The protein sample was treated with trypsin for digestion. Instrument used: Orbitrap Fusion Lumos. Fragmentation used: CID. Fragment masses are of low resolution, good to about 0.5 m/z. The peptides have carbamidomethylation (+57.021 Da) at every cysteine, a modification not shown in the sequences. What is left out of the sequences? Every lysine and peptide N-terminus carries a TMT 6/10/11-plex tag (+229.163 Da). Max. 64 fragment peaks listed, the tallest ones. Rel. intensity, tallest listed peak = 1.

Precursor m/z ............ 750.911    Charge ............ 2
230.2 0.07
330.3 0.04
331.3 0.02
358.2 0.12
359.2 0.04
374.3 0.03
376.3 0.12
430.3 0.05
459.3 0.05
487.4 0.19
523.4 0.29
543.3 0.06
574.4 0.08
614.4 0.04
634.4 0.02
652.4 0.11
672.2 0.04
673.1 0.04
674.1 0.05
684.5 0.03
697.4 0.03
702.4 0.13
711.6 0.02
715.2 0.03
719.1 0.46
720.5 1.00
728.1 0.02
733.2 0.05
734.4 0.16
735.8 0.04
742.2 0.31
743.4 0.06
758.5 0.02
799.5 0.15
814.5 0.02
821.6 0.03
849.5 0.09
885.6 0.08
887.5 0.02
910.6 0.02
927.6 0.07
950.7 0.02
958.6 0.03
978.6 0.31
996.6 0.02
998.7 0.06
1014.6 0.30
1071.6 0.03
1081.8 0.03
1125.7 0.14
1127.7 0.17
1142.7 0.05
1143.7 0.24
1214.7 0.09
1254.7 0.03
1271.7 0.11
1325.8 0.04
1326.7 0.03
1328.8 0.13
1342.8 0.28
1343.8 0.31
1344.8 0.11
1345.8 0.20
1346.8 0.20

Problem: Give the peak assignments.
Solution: precursor-H2O++ = 742.2 | b6+ = 978.6 | y6+ = 1014.6 | y2+ = 523.4 | y7+ = 1143.7 | b2+ = 487.4 | y4+ = 799.5 | b7+ or y7-H2O+ = 1125.7 | b4+ = 702.4 | y1+ = 376.3 | b1+ = 358.2 | y3+ = 652.4 | b5+ = 849.5 | b3+ = 574.4 | y5+ = 927.6 | a2+ = 459.3 | a1+ = 330.3 | b4-H2O+ = 684.5 | a5+ = 821.6 | y5-NH3+ = 910.6 | y6-H2O+ = 996.6 | y3-H2O+ = 634.4

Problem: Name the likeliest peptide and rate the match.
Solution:
#1 QESQFEFK: 99%

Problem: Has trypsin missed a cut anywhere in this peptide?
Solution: It has none.

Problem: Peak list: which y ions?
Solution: y1, y2, y3, y4, y5, y6 and y7.

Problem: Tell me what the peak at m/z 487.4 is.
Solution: mz=487.4; ion=b2+; description=the first 2 residues (QE), charge 1+